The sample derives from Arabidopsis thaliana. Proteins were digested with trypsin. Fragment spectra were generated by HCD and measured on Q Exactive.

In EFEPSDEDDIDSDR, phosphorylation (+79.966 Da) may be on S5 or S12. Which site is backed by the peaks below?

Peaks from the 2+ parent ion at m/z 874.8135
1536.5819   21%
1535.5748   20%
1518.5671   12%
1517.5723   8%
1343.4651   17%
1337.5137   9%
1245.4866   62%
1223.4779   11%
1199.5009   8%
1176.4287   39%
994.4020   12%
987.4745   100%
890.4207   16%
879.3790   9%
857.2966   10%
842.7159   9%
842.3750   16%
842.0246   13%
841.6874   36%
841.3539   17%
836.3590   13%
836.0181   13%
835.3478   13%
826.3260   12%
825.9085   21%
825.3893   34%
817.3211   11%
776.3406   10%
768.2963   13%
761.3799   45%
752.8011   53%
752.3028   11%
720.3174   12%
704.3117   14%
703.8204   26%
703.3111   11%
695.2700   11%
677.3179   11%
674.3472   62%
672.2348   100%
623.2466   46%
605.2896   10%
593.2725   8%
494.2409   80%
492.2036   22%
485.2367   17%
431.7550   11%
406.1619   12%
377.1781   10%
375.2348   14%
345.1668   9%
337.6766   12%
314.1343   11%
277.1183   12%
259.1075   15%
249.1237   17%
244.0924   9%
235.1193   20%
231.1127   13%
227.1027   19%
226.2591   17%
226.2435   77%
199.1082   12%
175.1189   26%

Looking at y(4) at 492.2036, y(6) at 720.3174 and y(7) at 835.3478, the match is with S5, not with S12. EFEPS[+79.9663]DEDDIDSDR, modified at S5.

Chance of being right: 99%
Ion assignments:
y(1): 175.12
a(2): 249.12
b(2)-18: 259.11
b(2): 277.12
y(3): 377.18
b(3): 406.16
y(4): 492.20
y(5): 605.29
y(11)-98^2: 623.25
y(11)^2: 672.23
y(6): 720.32
y(7): 835.35
y(11)-98: 1245.49
y(11): 1343.47